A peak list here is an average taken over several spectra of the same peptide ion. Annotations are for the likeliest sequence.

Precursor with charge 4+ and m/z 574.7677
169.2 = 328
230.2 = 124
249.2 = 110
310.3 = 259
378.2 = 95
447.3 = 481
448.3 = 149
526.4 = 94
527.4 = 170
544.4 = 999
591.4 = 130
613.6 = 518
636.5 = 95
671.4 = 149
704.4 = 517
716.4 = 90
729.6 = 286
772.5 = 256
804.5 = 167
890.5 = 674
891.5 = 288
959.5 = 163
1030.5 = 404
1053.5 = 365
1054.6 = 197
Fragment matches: y2 (310.3) | y3 (447.3) | y4 (544.4) | y5 (704.4) | y7 (890.5) | y8 (1053.5) | y8^2 (527.4) | y4-H2O (526.4) | y12-H2O^2 (716.4) | b8-NH3 (959.5) | b11-H2O^2 (613.6) | y3 iso1 (448.3) | y7 iso1 (891.5) | y8 iso1 (1054.6)
Top hit: QFTFEGHEAPVYSVC[Carbamidomethyl]PHYK
How sure: 0.90
Theoretical neutral mass: 2295.0419 Da | Share of listed intensity explained: 70% | Bond coverage: 6 of 18 | Order taken from the database: Q1-V11, S13-V14, Y18-K19

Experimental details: The sample was taken from Zea mays. The technique used to fragment the peptides was HCD. MS2 resolution: low (0.5 m/z tolerance).